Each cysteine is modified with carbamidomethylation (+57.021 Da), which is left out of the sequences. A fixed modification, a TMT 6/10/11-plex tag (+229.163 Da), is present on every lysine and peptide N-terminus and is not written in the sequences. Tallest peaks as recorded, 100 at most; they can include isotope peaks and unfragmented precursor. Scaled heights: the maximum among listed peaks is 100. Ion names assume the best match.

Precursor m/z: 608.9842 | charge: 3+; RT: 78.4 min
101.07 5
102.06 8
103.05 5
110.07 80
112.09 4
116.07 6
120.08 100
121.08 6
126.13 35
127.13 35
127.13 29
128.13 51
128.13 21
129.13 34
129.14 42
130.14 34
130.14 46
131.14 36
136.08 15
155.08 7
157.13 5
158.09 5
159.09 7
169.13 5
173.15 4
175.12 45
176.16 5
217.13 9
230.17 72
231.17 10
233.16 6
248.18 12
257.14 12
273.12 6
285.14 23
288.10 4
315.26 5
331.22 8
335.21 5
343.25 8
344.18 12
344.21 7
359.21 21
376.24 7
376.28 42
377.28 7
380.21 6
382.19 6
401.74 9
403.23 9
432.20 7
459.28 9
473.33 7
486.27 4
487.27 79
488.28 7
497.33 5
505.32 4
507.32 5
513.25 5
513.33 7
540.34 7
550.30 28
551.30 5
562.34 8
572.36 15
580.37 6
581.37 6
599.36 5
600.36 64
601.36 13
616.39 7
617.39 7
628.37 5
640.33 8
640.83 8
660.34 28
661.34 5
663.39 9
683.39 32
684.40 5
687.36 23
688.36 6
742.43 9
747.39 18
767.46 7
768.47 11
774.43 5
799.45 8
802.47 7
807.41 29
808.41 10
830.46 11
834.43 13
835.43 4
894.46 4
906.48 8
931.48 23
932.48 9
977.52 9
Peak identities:
- y1 +R, 175.12
- y3 +LD, 403.23
- y4 +F, 550.30
- y5 +H, 687.36
- y5²⁺, 344.18
- y6 +F, 834.43
- y7 +P, 931.48
- b1 +E, 359.21
- b2 +Q, 487.27
- b3 +L, 600.36
- b4 +M[+15.9949], 747.39
- b5 +F, 894.46
- y1-NH3, 158.09
- y2-NH3, 273.12
- b4-CH4SO, 683.39
- b5-CH4SO, 830.46
- a1, 331.22
- a2, 459.28
- a3, 572.36
- int FH-CO, 257.14
- int FH, 285.14
- int PFH, 382.19
- int FHF, 432.20
- int HFLD, 513.25
- immonium Q, 101.07
- immonium E, 102.06
- immonium H, 110.07
- immonium R-NH3, 112.09
- immonium F, 120.08
- intact tag, 230.17
- tag reporter, 126.13
- tag reporter, 127.13
- tag reporter, 127.13
- tag reporter, 128.13
- tag reporter, 128.13
- tag reporter, 129.13
- tag reporter, 129.14
- tag reporter, 130.14
- tag reporter, 130.14
- tag reporter, 131.14
- immonium F iso1, 121.08
- intact tag iso1, 231.17
- b2 iso1, 488.28
- y4 iso1, 551.30
- b3 iso1, 601.36
- b4-CH4SO iso1, 684.40
- y5 iso1, 688.36
- y6 iso1, 835.43
- y7 iso1, 932.48
Interpretation: EQLM[+15.9949]FPFHFLDR
Match probability: 99%
Elemental formula: C83[13C]4H126N19[15N]O21S
Precursor mass error: +4.2 ppm
Source protein: Small ribosomal subunit protein uS9m (Mrps9, Q9D7N3)
Position in protein: 305-316
Species: Mus musculus

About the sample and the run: The biological material was derived from Mus musculus. Digestion of the proteins employed trypsin. The instrument was Q Exactive HF.